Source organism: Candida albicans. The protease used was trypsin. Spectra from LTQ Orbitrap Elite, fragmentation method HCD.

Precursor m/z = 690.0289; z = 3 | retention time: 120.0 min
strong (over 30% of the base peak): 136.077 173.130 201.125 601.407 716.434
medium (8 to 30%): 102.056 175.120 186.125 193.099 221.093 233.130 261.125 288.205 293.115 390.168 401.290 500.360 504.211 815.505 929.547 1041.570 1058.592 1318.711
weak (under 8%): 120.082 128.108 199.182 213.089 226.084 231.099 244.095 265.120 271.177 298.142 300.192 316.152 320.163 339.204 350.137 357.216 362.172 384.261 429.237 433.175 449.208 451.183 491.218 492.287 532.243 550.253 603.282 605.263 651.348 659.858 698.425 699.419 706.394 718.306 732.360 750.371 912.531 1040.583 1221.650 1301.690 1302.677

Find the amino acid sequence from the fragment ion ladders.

Taking the precursor at m/z 690.0289 with its charge of 3+, we get a neutral mass of 2067.065 Da.

For the y series, read from the C-terminus and start from water plus a proton (19.018):
y1 175.120: +156.102 = R
y2 288.205: +113.085 = L/I
y3 401.290: +113.085 = L/I
y4 500.360: +99.070 = V
y5 601.407: +101.047 = T
y6 716.434: +115.027 = D
y7 815.505: +99.071 = V
y8 929.547: +114.042 = N
y9 1058.592: +129.045 = E
y10 1221.650: +163.058 = Y
y11 1318.711: +97.061 = P
Between the last y ion and the whole peptide (MH+): 749.36 = a gap, left open

b series read N-terminus first; origin at a proton (1.007):
b2 201.125: +200.118 = tentatively L/I + S, or T + V, order unknown
b3 300.192: +99.067 = V
b4 357.216: +57.024 = G
b? 750.371: +393.155 = a gap, left open

Together the steps give <gap 200.118>VG<gap 393.155>PYENVDTVLLR, with each open stretch written as its mass. Any L could be I.

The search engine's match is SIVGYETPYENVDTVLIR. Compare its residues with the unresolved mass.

200.118 = SI (calculated 200.116)
393.155 = YET (calculated 393.154)
The peptide's calculated mass is 2067.052 Da.

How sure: 0.99
Ion assignments:
  175.120 y1 +R
  288.205 y2 +I
  401.290 y3 +L
  500.360 y4 +V
  601.407 y5 +T
  716.434 y6 +D
  815.505 y7 +V
  929.547 y8 +N
  1058.592 y9 +E
  1221.650 y10 +Y
  1318.711 y11 +P
  659.858 y11^2
  201.125 b2 +SI
  300.192 b3 +V
  357.216 b4 +G
  750.371 b7 +YET
  271.177 y2-NH3
  384.261 y3-NH3
  698.425 y6-H2O
  1040.583 y9-H2O
  1041.570 y9-NH3
  1301.690 y11-NH3
  651.348 y11-NH3^2
  339.204 b4-H2O
  732.360 b7-H2O
  173.130 a2
  193.099 internal GY-CO
  213.089 internal ET-H2O
  221.093 internal GY
  226.084 internal EN-H2O
  231.099 internal ET
  233.130 internal PY-CO
  244.095 internal EN
  261.125 internal PY
  265.120 internal YE-CO
  293.115 internal YE
  298.142 internal VDT-H2O
  316.152 internal VDT
  320.163 internal VGY
  350.137 internal GYE
  362.172 internal TPY
  390.168 internal PYE
  429.237 internal DTVL
  449.208 internal VGYE
  451.183 internal GYET
  491.218 internal YETP
  504.211 internal PYEN
  603.282 internal PYENV
  718.306 internal PYENVD
  102.056 imm. E
  136.077 imm. Y